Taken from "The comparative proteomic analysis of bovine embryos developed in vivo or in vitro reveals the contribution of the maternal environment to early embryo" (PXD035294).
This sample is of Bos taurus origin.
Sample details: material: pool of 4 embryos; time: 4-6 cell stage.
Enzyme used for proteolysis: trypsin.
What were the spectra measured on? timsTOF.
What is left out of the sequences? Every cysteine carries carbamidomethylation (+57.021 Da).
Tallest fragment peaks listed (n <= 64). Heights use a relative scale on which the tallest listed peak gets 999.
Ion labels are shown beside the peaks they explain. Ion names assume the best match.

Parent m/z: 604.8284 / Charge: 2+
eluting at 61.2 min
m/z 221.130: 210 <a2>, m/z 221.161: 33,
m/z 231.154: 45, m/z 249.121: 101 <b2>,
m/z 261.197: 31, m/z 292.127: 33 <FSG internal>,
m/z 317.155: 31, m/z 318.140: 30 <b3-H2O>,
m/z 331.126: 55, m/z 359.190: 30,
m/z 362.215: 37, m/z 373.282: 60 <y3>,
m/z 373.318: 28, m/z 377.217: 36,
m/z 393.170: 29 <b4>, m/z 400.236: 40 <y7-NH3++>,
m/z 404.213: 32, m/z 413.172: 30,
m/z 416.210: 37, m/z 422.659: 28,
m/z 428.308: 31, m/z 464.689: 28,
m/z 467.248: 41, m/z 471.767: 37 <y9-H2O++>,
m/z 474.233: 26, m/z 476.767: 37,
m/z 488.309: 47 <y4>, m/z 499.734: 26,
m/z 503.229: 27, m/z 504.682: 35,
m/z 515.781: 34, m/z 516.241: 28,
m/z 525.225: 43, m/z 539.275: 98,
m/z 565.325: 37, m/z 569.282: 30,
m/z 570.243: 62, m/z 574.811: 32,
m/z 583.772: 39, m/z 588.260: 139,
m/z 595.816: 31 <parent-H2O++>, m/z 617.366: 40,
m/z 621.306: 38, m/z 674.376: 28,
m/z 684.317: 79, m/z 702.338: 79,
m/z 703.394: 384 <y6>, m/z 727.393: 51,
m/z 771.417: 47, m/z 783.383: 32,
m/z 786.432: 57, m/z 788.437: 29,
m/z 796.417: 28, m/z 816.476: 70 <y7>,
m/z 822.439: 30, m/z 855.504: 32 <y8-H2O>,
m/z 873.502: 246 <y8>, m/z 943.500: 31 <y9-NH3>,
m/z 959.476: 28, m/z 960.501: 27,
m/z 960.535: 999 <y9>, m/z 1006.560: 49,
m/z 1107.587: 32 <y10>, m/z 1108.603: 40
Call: TFSGLSQDLLK (very strong)
Modifications: none
Mass error: -2.2 ppm
Share of listed intensity explained: 56%
Species: Bos taurus
Observed mass: 1207.642 Da
Stretches of unproven order: S6-Q7, L9-K11